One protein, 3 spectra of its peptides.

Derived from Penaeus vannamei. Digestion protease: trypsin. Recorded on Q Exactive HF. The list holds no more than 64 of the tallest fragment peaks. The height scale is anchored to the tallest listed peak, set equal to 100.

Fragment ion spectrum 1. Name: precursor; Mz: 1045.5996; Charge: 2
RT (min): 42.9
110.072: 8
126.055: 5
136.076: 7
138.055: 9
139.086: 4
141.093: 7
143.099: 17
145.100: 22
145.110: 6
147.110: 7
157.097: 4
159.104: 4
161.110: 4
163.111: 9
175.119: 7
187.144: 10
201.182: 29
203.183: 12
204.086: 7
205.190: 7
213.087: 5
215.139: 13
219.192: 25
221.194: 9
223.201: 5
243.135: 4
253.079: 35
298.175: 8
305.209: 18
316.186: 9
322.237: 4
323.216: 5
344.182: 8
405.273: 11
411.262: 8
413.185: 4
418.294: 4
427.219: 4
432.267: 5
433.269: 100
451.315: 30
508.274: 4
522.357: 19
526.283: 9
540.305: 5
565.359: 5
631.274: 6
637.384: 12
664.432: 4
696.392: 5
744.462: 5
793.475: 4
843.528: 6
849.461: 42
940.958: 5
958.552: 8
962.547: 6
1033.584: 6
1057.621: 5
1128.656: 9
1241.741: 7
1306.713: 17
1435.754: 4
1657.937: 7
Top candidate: [iTRAQ8plex]-QPTLVDVAIPDDAK[iTRAQ8plex]
Estimated confidence: 0.99
Peak annotations:
110.072: 8 n/a
126.055: 5 n/a
136.076: 7 n/a
138.055: 9 n/a
139.086: 4 n/a
141.093: 7 n/a
143.099: 17 n/a
145.100: 22 n/a
145.110: 6 n/a
147.110: 7 n/a
157.097: 4 n/a
159.104: 4 n/a
161.110: 4 n/a
163.111: 9 n/a
175.119: 7 n/a
187.144: 10 n/a
201.182: 29 n/a
203.183: 12 n/a
204.086: 7 n/a
205.190: 7 n/a
213.087: 5 n/a
215.139: 13 n/a
219.192: 25 n/a
221.194: 9 n/a
223.201: 5 n/a
243.135: 4 n/a
253.079: 35 n/a
298.175: 8 n/a
305.209: 18 n/a
316.186: 9 n/a
322.237: 4 n/a
323.216: 5 n/a
344.182: 8 n/a
405.273: 11 a1
411.262: 8 internal-PTLV
413.185: 4 n/a
418.294: 4 n/a
427.219: 4 n/a
432.267: 5 n/a
433.269: 100 b1
451.315: 30 y1
508.274: 4 n/a
522.357: 19 y2
526.283: 9 n/a
540.305: 5 n/a
565.359: 5 n/a
631.274: 6 n/a
637.384: 12 y3
664.432: 4 n/a
696.392: 5 n/a
744.462: 5 b4
793.475: 4 n/a
843.528: 6 b5
849.461: 42 y5
940.958: 5 n/a
958.552: 8 b6
962.547: 6 y6
1033.584: 6 y7
1057.621: 5 b7
1128.656: 9 b8
1241.741: 7 b9
1306.713: 17 n/a
1435.754: 4 n/a
1657.937: 7 y13

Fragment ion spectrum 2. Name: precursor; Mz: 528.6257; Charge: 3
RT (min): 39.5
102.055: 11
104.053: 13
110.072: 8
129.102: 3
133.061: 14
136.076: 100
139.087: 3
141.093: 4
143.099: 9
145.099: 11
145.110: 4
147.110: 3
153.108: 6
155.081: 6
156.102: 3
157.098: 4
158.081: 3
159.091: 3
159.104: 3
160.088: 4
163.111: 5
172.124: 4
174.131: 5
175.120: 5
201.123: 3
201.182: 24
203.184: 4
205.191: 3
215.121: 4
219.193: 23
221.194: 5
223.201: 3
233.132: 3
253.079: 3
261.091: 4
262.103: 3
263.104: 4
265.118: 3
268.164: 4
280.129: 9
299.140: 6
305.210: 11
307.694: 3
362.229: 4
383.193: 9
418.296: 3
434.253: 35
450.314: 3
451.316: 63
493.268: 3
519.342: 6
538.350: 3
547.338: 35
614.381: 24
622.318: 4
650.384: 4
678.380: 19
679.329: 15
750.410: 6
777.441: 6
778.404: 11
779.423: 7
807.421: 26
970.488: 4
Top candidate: [iTRAQ8plex]-ELMEYYK[iTRAQ8plex]
Estimated confidence: 0.99
Peak annotations:
102.055: 11 imm(E)
104.053: 13 imm(M)
110.072: 8 n/a
129.102: 3 n/a
133.061: 14 n/a
136.076: 100 imm(Y)
139.087: 3 n/a
141.093: 4 n/a
143.099: 9 n/a
145.099: 11 n/a
145.110: 4 n/a
147.110: 3 n/a
153.108: 6 n/a
155.081: 6 n/a
156.102: 3 n/a
157.098: 4 n/a
158.081: 3 n/a
159.091: 3 n/a
159.104: 3 n/a
160.088: 4 n/a
163.111: 5 n/a
172.124: 4 n/a
174.131: 5 n/a
175.120: 5 n/a
201.123: 3 n/a
201.182: 24 n/a
203.184: 4 n/a
205.191: 3 n/a
215.121: 4 n/a
219.193: 23 n/a
221.194: 5 n/a
223.201: 3 n/a
233.132: 3 n/a
253.079: 3 n/a
261.091: 4 internal-ME
262.103: 3 n/a
263.104: 4 n/a
265.118: 3 n/a
268.164: 4 n/a
280.129: 9 n/a
299.140: 6 n/a
305.210: 11 whole tag
307.694: 3 y2^2
362.229: 4 n/a
383.193: 9 n/a
418.296: 3 n/a
434.253: 35 b1
450.314: 3 n/a
451.316: 63 y1
493.268: 3 n/a
519.342: 6 a2
538.350: 3 n/a
547.338: 35 b2
614.381: 24 y2
622.318: 4 n/a
650.384: 4 a3
678.380: 19 b3
679.329: 15 n/a
750.410: 6 n/a
777.441: 6 y3
778.404: 11 n/a
779.423: 7 a4
807.421: 26 b4
970.488: 4 b5

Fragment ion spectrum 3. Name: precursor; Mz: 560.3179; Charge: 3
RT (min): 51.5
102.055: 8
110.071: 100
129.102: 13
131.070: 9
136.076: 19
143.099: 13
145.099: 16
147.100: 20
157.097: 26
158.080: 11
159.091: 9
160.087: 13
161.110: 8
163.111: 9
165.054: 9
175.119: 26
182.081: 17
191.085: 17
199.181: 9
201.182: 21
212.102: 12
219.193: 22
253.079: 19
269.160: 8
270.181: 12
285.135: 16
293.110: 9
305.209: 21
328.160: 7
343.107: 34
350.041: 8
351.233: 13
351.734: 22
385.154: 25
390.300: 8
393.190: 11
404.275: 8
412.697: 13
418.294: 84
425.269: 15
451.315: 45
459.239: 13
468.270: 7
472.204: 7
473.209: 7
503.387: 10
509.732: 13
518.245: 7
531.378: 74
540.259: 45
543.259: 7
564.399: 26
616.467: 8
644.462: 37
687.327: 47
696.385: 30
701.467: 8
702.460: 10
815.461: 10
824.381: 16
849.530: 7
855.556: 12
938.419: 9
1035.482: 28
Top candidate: [iTRAQ8plex]-LLLPNHFFMSR
Estimated confidence: 0.99
Peak annotations:
102.055: 8 n/a
110.071: 100 imm(H)
129.102: 13 n/a
131.070: 9 n/a
136.076: 19 n/a
143.099: 13 n/a
145.099: 16 n/a
147.100: 20 n/a
157.097: 26 n/a
158.080: 11 n/a
159.091: 9 n/a
160.087: 13 n/a
161.110: 8 n/a
163.111: 9 n/a
165.054: 9 n/a
175.119: 26 y1
182.081: 17 n/a
191.085: 17 n/a
199.181: 9 n/a
201.182: 21 n/a
212.102: 12 internal-PN
219.193: 22 n/a
253.079: 19 n/a
269.160: 8 n/a
270.181: 12 n/a
285.135: 16 internal-HF
293.110: 9 n/a
305.209: 21 n/a
328.160: 7 n/a
343.107: 34 n/a
350.041: 8 n/a
351.233: 13 n/a
351.734: 22 n/a
385.154: 25 n/a
390.300: 8 a1
393.190: 11 y3
404.275: 8 n/a
412.697: 13 y6^2
418.294: 84 b1
425.269: 15 n/a
451.315: 45 n/a
459.239: 13 n/a
468.270: 7 n/a
472.204: 7 n/a
473.209: 7 n/a
503.387: 10 a2
509.732: 13 y8-NH3^2
518.245: 7 y8^2
531.378: 74 b2
540.259: 45 y4
543.259: 7 n/a
564.399: 26 n/a
616.467: 8 a3
644.462: 37 b3
687.327: 47 y5
696.385: 30 n/a
701.467: 8 n/a
702.460: 10 n/a
815.461: 10 n/a
824.381: 16 y6
849.530: 7 n/a
855.556: 12 b5
938.419: 9 y7
1035.482: 28 y8

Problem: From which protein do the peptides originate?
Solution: protein-serine/threonine phosphatase (C7M84_019507, A0A3R7LTQ4).

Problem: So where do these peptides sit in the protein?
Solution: ELMEYYK (3-9), QPTLVDVAIPDDAK (33-46), LLLPNHFFMSR (101-111).

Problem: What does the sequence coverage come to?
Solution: 32 of 188 amino acid residues (17%).